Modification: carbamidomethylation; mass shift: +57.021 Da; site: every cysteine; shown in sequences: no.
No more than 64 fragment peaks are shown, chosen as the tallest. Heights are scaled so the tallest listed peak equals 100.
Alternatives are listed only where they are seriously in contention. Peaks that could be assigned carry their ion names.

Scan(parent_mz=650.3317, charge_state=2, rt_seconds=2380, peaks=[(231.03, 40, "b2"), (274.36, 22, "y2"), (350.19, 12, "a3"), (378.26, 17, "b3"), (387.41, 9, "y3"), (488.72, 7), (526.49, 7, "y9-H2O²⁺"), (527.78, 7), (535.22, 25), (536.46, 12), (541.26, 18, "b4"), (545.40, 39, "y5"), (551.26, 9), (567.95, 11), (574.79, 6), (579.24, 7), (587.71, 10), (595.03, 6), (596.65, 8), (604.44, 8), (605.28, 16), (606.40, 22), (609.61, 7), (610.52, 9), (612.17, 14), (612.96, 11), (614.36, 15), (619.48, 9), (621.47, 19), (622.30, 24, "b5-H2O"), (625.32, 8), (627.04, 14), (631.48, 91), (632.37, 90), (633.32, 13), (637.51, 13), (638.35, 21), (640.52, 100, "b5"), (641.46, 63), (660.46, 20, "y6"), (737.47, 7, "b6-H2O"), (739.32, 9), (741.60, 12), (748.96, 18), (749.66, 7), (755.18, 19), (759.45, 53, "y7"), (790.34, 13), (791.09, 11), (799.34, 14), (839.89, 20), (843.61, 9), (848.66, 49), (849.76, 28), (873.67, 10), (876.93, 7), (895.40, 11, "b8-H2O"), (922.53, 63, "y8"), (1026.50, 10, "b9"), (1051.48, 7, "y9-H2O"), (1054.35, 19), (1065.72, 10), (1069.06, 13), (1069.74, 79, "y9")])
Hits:
* TEFYVDGTLVR | high, 99%
Modified residues: none; Matched intensity: 40%; Bonds covered: 7 of 10; Observed mass: 1298.649 Da; Stretches of unproven order: T1-E2, G7-T8, V10-R11

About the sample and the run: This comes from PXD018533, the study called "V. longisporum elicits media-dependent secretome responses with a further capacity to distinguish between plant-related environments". Organism: Verticillium longisporum. The sample: strain: Vl43; material: culture supernatant (exoproteome); medium: simulated xylem medium; time: 4 days in test medium after 4 days pre-culture. The proteins had been digested by trypsin. Mass spectrometer: LTQ Orbitrap Velos. Fragmentation method: CID. Fragments were measured at unit resolution, so match them within 0.5 m/z.